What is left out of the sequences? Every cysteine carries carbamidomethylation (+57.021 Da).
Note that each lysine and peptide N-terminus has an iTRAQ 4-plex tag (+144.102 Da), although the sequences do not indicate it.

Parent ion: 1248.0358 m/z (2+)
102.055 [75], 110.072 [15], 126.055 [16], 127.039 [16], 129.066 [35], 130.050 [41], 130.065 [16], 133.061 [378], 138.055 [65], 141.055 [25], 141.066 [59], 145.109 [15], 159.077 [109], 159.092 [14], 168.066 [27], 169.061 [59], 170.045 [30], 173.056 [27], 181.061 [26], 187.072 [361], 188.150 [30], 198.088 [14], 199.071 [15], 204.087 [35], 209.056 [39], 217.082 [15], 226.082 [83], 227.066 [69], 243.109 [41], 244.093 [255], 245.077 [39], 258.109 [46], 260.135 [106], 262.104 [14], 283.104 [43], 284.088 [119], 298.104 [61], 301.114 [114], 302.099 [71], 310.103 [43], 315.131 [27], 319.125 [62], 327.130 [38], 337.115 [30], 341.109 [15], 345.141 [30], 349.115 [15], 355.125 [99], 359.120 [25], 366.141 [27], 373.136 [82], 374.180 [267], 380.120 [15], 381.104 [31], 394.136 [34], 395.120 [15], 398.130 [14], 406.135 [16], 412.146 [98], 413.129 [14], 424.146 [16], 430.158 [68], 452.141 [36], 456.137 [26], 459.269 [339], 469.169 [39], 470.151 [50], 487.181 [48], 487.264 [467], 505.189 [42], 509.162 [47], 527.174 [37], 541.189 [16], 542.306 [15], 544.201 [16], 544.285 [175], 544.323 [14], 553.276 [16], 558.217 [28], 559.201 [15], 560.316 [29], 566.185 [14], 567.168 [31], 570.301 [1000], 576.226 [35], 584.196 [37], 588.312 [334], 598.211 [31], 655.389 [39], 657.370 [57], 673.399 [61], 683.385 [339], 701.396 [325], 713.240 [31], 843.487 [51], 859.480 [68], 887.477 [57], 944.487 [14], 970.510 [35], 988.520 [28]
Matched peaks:
102.055: Imm-E
129.066: int. AG
133.061: y1
145.109: cleaved tag
159.077: int. EG-28
159.092: Imm-W
169.061: int. EG-18
173.056: int. GD
187.072: int. EG
199.071: int. SE-18
217.082: int. SE
243.109: int. NQ
244.093: y2-18
245.077: y2-17
258.109: int. AGE
260.135: b1
262.104: y2
301.114: y3-18
302.099: y3-17
315.131: int. AGEG
319.125: y3
359.120: int. GDEG
373.136: int. EGDA
374.180: b2
430.158: y4-18
459.269: a3
487.181: y5-18
487.264: b3
505.189: y5
558.217: y6-18
559.201: y6-17
560.316: a4
570.301: b4-18
576.226: y6
588.312: b4
673.399: a5
683.385: b5-18
701.396: b5
859.480: a6
887.477: b6
970.510: b7-18
988.520: b7
Rank 1: DNLTLWTSENQGDEGDAGEGEN
Chance of being right: 0.99
Alternatives: none
Elemental formula: C98[13C]3H151N28[15N]O45 | Monoisotopic mass: 2494.0490 Da | Error: +3.2 ppm | Protein: 14-3-3 protein beta/alpha (Ywhab, Q9CQV8) | Location: 225-246 | Observed mass: 2494.057 Da

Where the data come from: Organism(s): Mus musculus. Sample conditions: material: primary astrocytes; extract: singly phosphorylated peptides; fraction: 2. The peptides come from proteins digested with trypsin. The mass spectrometer was Q Exactive.